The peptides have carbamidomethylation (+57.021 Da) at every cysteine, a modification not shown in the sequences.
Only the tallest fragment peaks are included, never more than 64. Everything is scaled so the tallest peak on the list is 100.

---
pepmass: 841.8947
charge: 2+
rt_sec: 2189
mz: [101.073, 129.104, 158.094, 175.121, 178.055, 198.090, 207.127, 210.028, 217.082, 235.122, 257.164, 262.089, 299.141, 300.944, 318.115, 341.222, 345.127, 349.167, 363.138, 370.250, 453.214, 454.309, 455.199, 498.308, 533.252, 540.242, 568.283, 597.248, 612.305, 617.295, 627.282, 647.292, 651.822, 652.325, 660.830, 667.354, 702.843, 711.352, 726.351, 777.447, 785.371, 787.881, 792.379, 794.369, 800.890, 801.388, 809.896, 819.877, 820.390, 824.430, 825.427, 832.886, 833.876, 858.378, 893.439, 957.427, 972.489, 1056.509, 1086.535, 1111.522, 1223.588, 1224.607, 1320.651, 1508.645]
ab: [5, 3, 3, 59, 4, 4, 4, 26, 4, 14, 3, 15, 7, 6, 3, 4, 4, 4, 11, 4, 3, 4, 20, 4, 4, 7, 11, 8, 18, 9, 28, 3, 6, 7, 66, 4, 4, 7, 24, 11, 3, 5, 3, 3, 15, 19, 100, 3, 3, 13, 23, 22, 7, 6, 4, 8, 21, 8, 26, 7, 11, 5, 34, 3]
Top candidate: GGM[Oxidation]TPHNFVVSSYDR, almost certain
PTMs: oxidation on M3; Formula: C72H107N21O24S; Theoretical neutral mass: 1681.7519 Da; Cleavages seen: 11 of 14; Order not fixed by the main ion series: G1-M3, Y13-D14
Fragment ions: y1 at 175.12, y3 at 453.21, y4 at 540.24, y5 at 627.28, y6 at 726.35, y7 at 825.43, y8 at 972.49, y9 at 1086.54, y10 at 1223.59, y10²⁺ at 612.31, y11 at 1320.65, y11²⁺ at 660.83, y12²⁺ at 711.35, b3 at 262.09, b4 at 363.14, b6 at 597.25, b9 at 957.43, b10 at 1056.51, y1-NH3 at 158.09, y11-H2O²⁺ at 651.82, y12-NH3²⁺ at 702.84, b3-CH4SO at 198.09, b4-CH4SO at 299.14, b4-H2O at 345.13, b6-CH4SO at 533.25, b8-CH4SO at 794.37, b9-CH4SO at 893.44, parent-CH4SO²⁺ at 809.90, parent-H2O²⁺ at 832.89, internal PH-CO at 207.13, internal PH at 235.12, internal PHN at 349.17, y11-H2O²⁺+i at 652.33

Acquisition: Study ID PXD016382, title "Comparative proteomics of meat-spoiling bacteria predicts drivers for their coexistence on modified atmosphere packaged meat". Sample conditions: material: bacterial cells; medium: meat simulation medium; time: exponential growth phase. Peptides were produced with trypsin as the protease. The peptide ions were fragmented by HCD; the mass spectrometer was Q Exactive HF-X.